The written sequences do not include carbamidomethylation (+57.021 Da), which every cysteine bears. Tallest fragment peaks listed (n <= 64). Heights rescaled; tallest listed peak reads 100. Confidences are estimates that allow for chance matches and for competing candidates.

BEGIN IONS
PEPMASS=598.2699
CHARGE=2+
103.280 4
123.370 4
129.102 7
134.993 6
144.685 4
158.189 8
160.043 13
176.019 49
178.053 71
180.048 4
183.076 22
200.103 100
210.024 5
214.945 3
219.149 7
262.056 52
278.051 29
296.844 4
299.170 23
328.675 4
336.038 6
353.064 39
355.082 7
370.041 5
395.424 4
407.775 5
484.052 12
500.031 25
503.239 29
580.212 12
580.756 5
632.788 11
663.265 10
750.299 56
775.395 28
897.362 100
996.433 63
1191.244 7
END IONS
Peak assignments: b2-NH3 = 183.076; b2 = 200.103; b3 = 299.170; y4 = 503.239; y5 = 663.265; y6 = 750.299; y7 = 897.362; y8 = 996.433
Candidate: AQVFSCPACR
Probability: 0.99
Alternative assignments: none in contention
PTMs: only the fixed ones; Formula: C49H78N16O15S2; Calculated mass: 1194.5274 Da; Precursor mass error: -1.8 ppm; Explained intensity: 48%; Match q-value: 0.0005; Measured neutral mass: 1194.525 Da; Residues whose order the peaks leave open: A1-Q2, P7-R10

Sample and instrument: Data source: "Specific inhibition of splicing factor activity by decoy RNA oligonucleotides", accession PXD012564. Derived from Homo sapiens. Sample details: strain: HEK293; material: nuclear extract; extract: biotinylated RNA oligonucleotide pull-down. The protease here was trypsin. The experiment used Q Exactive as its mass spectrometer. These are deconvoluted peaks, so an ion of higher charge, the precursor included, can appear at its 1+ m/z.